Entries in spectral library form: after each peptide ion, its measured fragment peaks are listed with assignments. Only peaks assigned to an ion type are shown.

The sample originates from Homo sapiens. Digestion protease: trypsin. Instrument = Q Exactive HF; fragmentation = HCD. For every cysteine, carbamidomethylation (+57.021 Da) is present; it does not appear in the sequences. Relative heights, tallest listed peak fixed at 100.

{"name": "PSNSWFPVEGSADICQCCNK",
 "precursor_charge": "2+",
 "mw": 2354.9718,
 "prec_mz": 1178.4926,
 "mz_values": [1784.740, 1637.671, 1620.644, 1619.649, 1540.610, 1441.541, 1312.505, 1255.482, 1168.450, 1097.417, 1044.472, 982.387, 869.305, 719.314, 709.274, 702.294, 701.302, 692.247, 691.319, 581.216, 572.246, 554.236, 544.251, 421.185, 388.161, 386.167, 368.156, 299.135, 281.124, 185.092, 159.092],
 "intensity_values": [26, 100, 12, 6, 6, 13, 29, 8, 7, 11, 5, 19, 29, 20, 6, 13, 27, 5, 19, 11, 20, 21, 23, 10, 5, 26, 12, 20, 13, 6, 8],
 "annotation": ["y15", "y14", "y14-NH3", "y14-H2O", "y13", "y12", "y11", "y10", "y9", "y8", "b9", "y7", "y6", "b6", "y5", "b6-NH3", "b6-H2O", "y5-NH3", "a6", "y4", "b5", "b5-H2O", "a5", "y3", "int NSW", "b4", "b4-H2O", "b3", "b3-H2O", "b2", "immonium W"]}
ID confidence: 99%